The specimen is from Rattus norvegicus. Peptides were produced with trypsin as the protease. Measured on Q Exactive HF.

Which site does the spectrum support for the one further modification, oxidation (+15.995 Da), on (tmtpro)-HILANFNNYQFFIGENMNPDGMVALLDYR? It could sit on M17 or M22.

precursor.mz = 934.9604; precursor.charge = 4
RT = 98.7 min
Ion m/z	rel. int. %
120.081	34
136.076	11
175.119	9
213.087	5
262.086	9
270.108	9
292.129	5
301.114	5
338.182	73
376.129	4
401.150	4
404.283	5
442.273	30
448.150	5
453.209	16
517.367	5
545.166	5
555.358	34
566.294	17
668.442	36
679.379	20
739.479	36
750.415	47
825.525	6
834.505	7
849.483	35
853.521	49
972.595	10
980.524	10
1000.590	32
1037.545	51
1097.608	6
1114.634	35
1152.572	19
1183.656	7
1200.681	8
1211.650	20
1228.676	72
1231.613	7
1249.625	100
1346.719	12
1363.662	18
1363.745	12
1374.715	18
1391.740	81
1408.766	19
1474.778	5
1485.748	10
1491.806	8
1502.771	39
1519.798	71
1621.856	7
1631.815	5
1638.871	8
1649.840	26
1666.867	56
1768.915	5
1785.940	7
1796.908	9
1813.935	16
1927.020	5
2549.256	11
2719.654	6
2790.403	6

Fits M17, not M22: y9 at 1037.545, y10 at 1152.572 and y11 at 1249.625. (tmtpro)-HILANFNNYQFFIGENM(ox)NPDGMVALLDYR, with M17 as the site.

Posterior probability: 99%
Matched peaks:
- 120.081: immonium F
- 136.076: immonium Y
- 175.119: y1
- 213.087: int PD
- 262.086: int NM(ox)
- 270.108: int PDG
- 292.129: int YQ
- 301.114: int GEN
- 338.182: y2
- 376.129: int NM(ox)N
- 401.150: int PDGM
- 442.273: b1
- 448.150: int GENM(ox)
- 453.209: y3
- 555.358: b2
- 566.294: y4
- 668.442: b3
- 679.379: y5
- 739.479: b4
- 750.415: y6
- 825.525: a5
- 849.483: y7
- 853.521: b5
- 972.595: a6
- 980.524: y8
- 1000.590: b6
- 1037.545: y9
- 1097.608: b7-NH3
- 1114.634: b7
- 1152.572: y10
- 1200.681: a8
- 1211.650: b8-NH3
- 1228.676: b8
- 1231.613: y11-H2O
- 1249.625: y11
- 1363.662: y12
- 1363.745: a9
- 1374.715: b9-NH3
- 1391.740: b9
- 1491.806: a10
- 1502.771: b10-NH3
- 1519.798: b10
- 1638.871: a11
- 1649.840: b11-NH3
- 1666.867: b11
- 1785.940: a12
- 1796.908: b12-NH3
- 1813.935: b12
- 1927.020: b13